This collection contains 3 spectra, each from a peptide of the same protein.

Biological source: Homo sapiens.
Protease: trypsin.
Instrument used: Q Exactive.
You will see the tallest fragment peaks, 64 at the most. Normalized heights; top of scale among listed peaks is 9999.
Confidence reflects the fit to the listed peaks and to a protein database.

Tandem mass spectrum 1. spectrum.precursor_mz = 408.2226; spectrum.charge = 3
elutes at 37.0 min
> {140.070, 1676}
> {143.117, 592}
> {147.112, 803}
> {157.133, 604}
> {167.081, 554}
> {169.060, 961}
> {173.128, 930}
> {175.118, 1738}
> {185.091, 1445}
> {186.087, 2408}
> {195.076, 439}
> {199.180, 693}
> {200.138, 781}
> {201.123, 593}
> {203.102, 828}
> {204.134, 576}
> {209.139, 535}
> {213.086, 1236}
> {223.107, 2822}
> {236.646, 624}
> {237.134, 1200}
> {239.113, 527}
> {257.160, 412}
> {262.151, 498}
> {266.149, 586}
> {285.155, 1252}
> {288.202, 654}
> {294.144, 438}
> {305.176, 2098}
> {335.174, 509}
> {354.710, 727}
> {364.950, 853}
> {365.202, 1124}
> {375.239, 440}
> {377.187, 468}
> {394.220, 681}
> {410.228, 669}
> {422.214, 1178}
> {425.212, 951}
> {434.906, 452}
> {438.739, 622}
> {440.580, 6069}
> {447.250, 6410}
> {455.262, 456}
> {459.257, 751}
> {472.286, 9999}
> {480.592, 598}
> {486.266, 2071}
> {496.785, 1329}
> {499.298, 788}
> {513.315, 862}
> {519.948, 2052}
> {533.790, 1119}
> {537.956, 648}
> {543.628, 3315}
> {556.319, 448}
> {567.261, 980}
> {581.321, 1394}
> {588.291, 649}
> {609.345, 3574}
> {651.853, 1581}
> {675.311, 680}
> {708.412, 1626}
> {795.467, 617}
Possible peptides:
1. ETVGQVHPLSR (prob. 99%)
Matched peaks: y4 at 472.286, y8++ at 447.250, y5 at 609.345, y5++ at 305.176, y1 at 175.118, y6 at 708.412, y9++ at 496.785, int. VGQ at 285.155, b2-H2O at 213.086, int. GQVH at 422.214, a2 at 203.102, y6++ at 354.710, y7-NH3++ at 410.228, y4++ at 236.646, y8-NH3++ at 438.739, y2 at 262.151, y4-NH3 at 455.262

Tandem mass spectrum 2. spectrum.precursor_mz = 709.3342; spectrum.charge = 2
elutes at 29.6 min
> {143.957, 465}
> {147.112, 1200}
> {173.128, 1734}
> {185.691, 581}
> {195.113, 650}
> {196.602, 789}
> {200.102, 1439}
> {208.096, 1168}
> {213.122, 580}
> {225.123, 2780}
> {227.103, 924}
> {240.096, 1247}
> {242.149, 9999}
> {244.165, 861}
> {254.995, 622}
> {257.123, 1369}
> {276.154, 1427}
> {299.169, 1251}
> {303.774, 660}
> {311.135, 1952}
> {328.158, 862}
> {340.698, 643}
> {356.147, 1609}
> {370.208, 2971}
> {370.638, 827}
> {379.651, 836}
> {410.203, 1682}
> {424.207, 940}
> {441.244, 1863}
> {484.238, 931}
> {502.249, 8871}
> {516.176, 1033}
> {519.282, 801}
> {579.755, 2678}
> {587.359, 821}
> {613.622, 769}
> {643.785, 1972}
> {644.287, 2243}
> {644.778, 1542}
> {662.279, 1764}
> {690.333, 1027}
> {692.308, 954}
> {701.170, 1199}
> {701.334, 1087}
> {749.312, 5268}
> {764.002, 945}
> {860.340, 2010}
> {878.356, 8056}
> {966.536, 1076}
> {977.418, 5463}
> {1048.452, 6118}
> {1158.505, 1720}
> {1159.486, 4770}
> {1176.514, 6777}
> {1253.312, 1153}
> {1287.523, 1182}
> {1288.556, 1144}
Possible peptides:
1. IQQAVESC[+57.0215]PEEK (prob. 99%)
Matched peaks: b2 at 242.149, y4 at 502.249, y7 at 878.356, y10 at 1176.514, y9 at 1048.452, y8 at 977.418, y6 at 749.312, y10-NH3 at 1159.486, b3 at 370.208, b2-NH3 at 225.123, y10-H2O++ at 579.755, y11-H2O++ iso1 at 644.287, y7-H2O at 860.340, y11-H2O++ at 643.785, b4 at 441.244, y5 at 662.279, y10-H2O at 1158.505, int. QA at 200.102, y2 at 276.154, int. QQ at 257.123, int. QAV at 299.169, y1 at 147.112, int. C[+57.0215]PEE at 516.176, y4-H2O at 484.238, int. PE at 227.103, int. QQA at 328.158

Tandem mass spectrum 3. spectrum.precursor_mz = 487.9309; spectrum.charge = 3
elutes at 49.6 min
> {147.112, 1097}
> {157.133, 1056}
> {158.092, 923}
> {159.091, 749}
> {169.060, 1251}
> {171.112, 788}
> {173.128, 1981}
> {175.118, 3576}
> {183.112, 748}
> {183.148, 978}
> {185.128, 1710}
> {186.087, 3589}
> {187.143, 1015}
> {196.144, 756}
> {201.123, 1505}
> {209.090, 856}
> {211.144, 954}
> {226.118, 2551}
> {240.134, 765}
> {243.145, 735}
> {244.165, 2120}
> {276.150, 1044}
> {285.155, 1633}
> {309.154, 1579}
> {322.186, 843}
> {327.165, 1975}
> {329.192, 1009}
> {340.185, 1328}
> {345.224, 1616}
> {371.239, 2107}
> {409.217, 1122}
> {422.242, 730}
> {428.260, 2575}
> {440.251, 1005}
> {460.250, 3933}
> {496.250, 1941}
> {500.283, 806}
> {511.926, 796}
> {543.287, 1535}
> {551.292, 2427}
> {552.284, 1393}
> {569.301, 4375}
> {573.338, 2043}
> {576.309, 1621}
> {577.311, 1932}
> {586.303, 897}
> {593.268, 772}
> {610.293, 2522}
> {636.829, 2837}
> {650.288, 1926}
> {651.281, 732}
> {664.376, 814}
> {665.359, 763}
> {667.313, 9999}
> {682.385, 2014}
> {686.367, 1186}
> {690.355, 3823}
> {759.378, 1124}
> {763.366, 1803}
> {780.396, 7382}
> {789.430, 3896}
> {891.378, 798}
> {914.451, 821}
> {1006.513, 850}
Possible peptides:
1. NKPQTILGNSSFR (prob. 99%)
Matched peaks: y6 at 667.313, y7 at 780.396, b5 at 569.301, y1 at 175.118, b2-NH3 at 226.118, y5 at 610.293, b5-H2O at 551.292, b6 at 682.385, int. PQT at 327.165, y4 at 496.250, y6-NH3 at 650.288, y7-NH3 at 763.366, b5++ at 285.155, int. PQT-H2O at 309.154, y3 at 409.217, b5-H2O++ at 276.150, int. PQTI at 440.251, y1-NH3 at 158.092, y2 at 322.186, b6-H2O at 664.376, int. LG at 171.112, y5-NH3 at 593.268, b6-NH3 at 665.359, b2 at 243.145

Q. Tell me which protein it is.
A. Rho guanine nucleotide exchange factor 28 (ARHGEF28, Q8N1W1).